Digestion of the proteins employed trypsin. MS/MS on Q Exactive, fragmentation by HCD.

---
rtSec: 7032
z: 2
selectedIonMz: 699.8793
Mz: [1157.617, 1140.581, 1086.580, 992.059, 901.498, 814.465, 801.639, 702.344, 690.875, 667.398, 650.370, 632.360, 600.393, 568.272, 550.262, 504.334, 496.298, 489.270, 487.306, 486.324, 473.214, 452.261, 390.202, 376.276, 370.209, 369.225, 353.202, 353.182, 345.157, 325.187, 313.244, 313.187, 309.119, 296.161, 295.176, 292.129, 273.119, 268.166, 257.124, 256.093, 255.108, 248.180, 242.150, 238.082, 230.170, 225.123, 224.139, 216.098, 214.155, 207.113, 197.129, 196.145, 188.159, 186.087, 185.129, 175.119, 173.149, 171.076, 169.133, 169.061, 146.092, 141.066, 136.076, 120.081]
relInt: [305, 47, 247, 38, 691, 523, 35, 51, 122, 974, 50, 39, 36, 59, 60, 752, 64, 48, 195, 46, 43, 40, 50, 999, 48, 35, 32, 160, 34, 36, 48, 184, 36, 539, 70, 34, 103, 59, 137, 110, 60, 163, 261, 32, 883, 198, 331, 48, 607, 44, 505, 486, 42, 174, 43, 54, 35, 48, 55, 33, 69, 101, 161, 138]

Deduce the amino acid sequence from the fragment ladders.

The precursor ion at m/z 699.8793 carries charge 2+, so its neutral mass is 1397.744 Da.

y fragments, read from the C-terminus, starting with one water and one proton (19.018):
y1 376.276: +357.258 = K(+229.16)
y2 504.334: +128.058 = Q
y3 667.398: +163.064 = Y
y4 814.465: +147.067 = F
y5 901.498: +87.033 = S
y7 1086.580: +185.082 = a gap, perhaps A + N, or G + Q
y8 1157.617: +71.037 = A
Taking the last y ion from MH+ leaves 241.13 = a gap, perhaps L/I + Q

The b-ion series, read from the N-terminus, with a start of 1.007 (one proton):
b2 242.150: +241.143 = a gap, perhaps L/I + Q
b3 313.187: +71.037 = A
b4 370.209: +57.022 = G

b 370.209 plus y 901.498 differs from the neutral mass plus two protons by 128.05 = Q

What the steps support is [241.143]AGQSFYQK(+229.16); they leave the rest open.

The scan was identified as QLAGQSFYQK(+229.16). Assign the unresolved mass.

QL weighs 241.143, for the gap of 241.143.
Its calculated mass is 1397.751 Da, and the precursor gives 1397.744.

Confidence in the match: near certain, 99%
Peak identities: {"120.081": "imm(F)", "136.076": "imm(Y)", "185.129": "LA internal", "186.087": "GQ internal", "214.155": "a2+", "216.098": "QS internal", "224.139": "b2-H2O+", "225.123": "b2-NH3+", "230.170": "tag ion", "242.150": "b2+", "255.108": "GQS-H2O internal", "257.124": "AGQ internal", "273.119": "GQS internal", "292.129": "YQ internal", "295.176": "b3-H2O+", "296.161": "b3-NH3+", "313.187": "b3+", "353.182": "b4-NH3+", "370.209": "b4+", "376.276": "y1+", "486.324": "y2-H2O+", "487.306": "y2-NH3+", "504.334": "y2+", "568.272": "b6-NH3+", "650.370": "y3-NH3+", "667.398": "y3+", "690.875": "parent-H2O++", "814.465": "y4+", "901.498": "y5+", "1086.580": "y7+", "1140.581": "y8-NH3+", "1157.617": "y8+"}